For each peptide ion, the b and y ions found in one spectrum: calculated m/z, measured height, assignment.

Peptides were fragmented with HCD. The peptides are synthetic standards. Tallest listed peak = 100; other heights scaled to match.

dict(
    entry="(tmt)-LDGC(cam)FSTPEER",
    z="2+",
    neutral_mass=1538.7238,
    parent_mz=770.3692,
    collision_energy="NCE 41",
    moz=np.array([1236.577, 1197.484, 1082.457, 1025.436, 1010.481, 909.434, 865.405, 822.402, 718.337, 675.333, 631.305, 530.257, 515.303, 513.221, 458.281, 433.204, 343.254, 304.162, 175.119]),
    i=np.array([2, 8, 41, 3, 7, 20, 8, 22, 9, 57, 7, 35, 20, 43, 61, 2, 27, 73, 100]),
    ion=["b(9)+", "y(10)+", "y(9)+", "y(8)+", "b(7)+", "b(6)+", "y(7)+", "b(5)+", "y(6)+", "b(4)+", "y(5)+", "y(4)+", "b(3)+", "y(8)++", "b(2)+", "y(3)+", "b(1)+", "y(2)+", "y(1)+"]
)

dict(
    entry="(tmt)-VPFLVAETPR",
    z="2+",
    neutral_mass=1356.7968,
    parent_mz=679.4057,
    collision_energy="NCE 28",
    moz=np.array([1086.640, 1029.573, 985.592, 856.549, 785.512, 686.444, 672.367, 515.290, 373.219, 329.239, 272.172, 175.119]),
    i=np.array([2, 37, 5, 1, 2, 2, 2, 3, 14, 100, 3, 1]),
    ion=["b(8)+", "y(9)+", "b(7)+", "b(6)+", "b(5)+", "b(4)+", "y(6)+", "y(9)++", "y(3)+", "b(1)+", "y(2)+", "y(1)+"]
)

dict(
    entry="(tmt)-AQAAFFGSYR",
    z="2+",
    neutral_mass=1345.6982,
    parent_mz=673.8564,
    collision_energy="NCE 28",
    moz=np.array([1172.594, 1046.505, 1009.530, 922.498, 918.447, 865.477, 847.410, 776.373, 718.409, 629.304, 571.340, 500.303, 482.236, 429.266, 338.182, 301.207, 175.119]),
    i=np.array([23, 74, 46, 30, 46, 48, 41, 27, 100, 18, 67, 38, 17, 61, 9, 89, 81]),
    ion=["b(9)+", "y(9)+", "b(8)+", "b(7)+", "y(8)+", "b(6)+", "y(7)+", "y(6)+", "b(5)+", "y(5)+", "b(4)+", "b(3)+", "y(4)+", "b(2)+", "y(2)+", "b(1)+", "y(1)+"]
)

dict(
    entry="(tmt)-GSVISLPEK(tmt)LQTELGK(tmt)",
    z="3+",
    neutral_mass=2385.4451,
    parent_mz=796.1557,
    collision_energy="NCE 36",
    moz=np.array([1801.083, 1714.052, 1600.967, 1503.915, 1482.930, 1374.872, 1369.846, 1050.638, 1017.614, 1012.588, 1007.122, 1006.096, 977.585, 957.587, 921.043, 904.530, 901.045, 883.545, 857.529, 856.522, 805.998, 800.987, 786.492, 776.472, 752.461, 741.968, 687.940, 685.426, 675.424, 673.408, 586.376, 546.381, 473.292, 433.297, 376.276, 374.224, 287.192]),
    i=np.array([4, 2, 22, 3, 2, 3, 3, 9, 29, 17, 10, 11, 18, 28, 35, 35, 40, 2, 19, 15, 39, 100, 63, 49, 2, 39, 37, 57, 25, 64, 48, 39, 52, 42, 19, 29, 14]),
    ion=["y(12)+", "y(11)+", "y(10)+", "y(9)+", "b(10)+", "y(8)+", "b(9)+", "y(15)++", "y(7)+", "b(8)+", "y(14)++", "b(15)++", "b(14)++", "y(13)++", "b(13)++", "y(6)+", "y(12)++", "b(7)+", "y(11)++", "b(12)++", "b(11)++", "y(10)++", "b(6)+", "y(5)+", "y(9)++", "b(10)++", "y(8)++", "b(9)++", "y(4)+", "b(5)+", "b(4)+", "y(3)+", "b(3)+", "y(2)+", "y(1)+", "b(2)+", "b(1)+"]
)